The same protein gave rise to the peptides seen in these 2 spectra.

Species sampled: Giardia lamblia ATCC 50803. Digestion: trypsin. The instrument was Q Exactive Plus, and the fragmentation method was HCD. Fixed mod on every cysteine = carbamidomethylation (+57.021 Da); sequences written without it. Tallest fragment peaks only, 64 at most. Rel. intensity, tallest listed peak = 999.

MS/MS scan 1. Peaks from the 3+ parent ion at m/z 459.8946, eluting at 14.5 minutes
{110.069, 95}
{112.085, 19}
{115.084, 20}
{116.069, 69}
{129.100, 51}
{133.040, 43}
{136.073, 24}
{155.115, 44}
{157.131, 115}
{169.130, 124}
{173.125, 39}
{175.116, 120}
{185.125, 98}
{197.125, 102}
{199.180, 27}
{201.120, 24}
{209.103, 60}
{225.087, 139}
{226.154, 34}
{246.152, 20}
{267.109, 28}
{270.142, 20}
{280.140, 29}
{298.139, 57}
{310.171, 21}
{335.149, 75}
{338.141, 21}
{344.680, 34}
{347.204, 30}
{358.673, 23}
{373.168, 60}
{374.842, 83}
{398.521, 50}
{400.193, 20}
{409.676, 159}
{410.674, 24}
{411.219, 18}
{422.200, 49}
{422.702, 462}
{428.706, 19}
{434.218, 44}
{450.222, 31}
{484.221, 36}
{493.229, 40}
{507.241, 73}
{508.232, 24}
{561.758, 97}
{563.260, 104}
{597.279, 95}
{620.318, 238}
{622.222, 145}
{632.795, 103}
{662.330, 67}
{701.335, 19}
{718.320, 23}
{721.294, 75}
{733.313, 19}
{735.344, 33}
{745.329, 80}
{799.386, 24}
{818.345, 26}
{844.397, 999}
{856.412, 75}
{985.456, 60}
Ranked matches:
  LAAHEGHVECVR (confidence 99%)
Fragment assignments:
175.116: y1
157.131: a2
563.260: y4
632.795: y11^2+
185.125: b2
561.758: y9^2+
110.069: imm(H)
597.279: y10^2+
374.842: y9^3+
856.412: y7
662.330: y5
209.103: y3-NH3^2+
985.456: y8
398.521: y10^3+
422.200: y11^3+
434.218: y3
493.229: y8^2+
484.221: y8-H2O^2+
280.140: internal AAH
799.386: y6
358.673: b7^2+
400.193: y6^2+
428.706: y7^2+

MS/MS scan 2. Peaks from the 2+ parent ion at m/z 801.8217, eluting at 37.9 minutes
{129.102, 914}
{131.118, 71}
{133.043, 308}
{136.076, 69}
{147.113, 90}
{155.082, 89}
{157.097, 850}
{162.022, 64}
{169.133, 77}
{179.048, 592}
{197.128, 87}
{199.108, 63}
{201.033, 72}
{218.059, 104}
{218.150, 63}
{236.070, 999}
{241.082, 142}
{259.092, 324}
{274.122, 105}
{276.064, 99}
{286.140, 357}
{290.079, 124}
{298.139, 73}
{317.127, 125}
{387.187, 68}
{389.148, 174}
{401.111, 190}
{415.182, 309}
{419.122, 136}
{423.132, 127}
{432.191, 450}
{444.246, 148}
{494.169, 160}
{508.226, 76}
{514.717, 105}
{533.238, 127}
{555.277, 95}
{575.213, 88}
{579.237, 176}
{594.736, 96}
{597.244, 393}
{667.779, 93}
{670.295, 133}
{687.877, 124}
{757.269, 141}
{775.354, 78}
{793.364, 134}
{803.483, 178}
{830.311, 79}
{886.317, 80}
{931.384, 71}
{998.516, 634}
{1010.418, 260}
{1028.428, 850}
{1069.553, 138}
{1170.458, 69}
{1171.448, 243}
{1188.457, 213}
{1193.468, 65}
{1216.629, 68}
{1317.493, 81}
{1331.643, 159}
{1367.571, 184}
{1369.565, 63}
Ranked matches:
  GVEECPTCHTPVGC (confidence 99%)
Fragment assignments:
236.070: y2
129.102: a2
157.097: b2
1028.428: y9
179.048: y1
432.191: y4
597.244: internal PTCHT
286.140: b3
259.092: internal EE
415.182: b4
133.043: imm(C(cam))
1010.418: y9-H2O
1171.448: b10
1188.457: y10
401.111: internal EEC-H2O
1367.571: b12
241.082: internal EE-H2O
419.122: internal EEC
670.295: y6
533.238: y5
317.127: y3-H2O
290.079: internal EC
514.717: y9^2+
218.059: y2-H2O
594.736: y10^2+
575.213: b5
197.128: internal PV
1317.493: y11
169.133: internal PV-CO
931.384: y8
1170.458: y10-H2O
387.187: a4
199.108: internal PT

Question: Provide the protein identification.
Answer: Ankyrin repeat protein 3 (GL50803_0012139, A8B9H1, Giardia intestinalis).

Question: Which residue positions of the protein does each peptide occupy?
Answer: GVEECPTCHTPVGC (184-197), LAAHEGHVECVR (635-646).

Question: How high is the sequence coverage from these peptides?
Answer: The peptides include 26 of the 681 residues of the protein (4%).